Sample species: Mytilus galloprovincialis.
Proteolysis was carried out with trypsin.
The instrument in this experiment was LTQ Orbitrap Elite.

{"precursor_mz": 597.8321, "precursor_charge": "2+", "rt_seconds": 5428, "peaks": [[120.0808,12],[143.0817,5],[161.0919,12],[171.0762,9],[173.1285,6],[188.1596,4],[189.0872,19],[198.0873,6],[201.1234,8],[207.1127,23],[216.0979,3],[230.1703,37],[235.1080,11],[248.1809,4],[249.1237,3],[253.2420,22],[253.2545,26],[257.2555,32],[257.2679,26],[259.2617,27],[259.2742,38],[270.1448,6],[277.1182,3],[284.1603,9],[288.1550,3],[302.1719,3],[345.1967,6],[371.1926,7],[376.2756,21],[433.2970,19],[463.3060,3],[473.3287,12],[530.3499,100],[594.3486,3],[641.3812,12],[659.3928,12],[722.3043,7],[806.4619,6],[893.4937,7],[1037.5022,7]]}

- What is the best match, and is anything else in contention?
  TSISFEPGK(+229.16)
Conf.: almost certain
Also possible: none

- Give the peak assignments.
  120.0808 immonium F; 161.0919 a2; 171.0762 b2-H2O; 173.1285 internal SI-CO; 189.0872 b2; 201.1234 internal SI; 207.1127 internal SF-CO; 230.1703 cleaved tag; 235.1080 internal SF; 249.1237 internal FE-CO; 270.1448 internal SIS-H2O; 277.1182 internal FE; 284.1603 b3-H2O; 288.1550 internal SIS; 302.1719 b3; 371.1926 b4-H2O; 376.2756 y1; 433.2970 y2; 530.3499 y3; 641.3812 y4-H2O; 659.3928 y4; 806.4619 y5; 893.4937 y6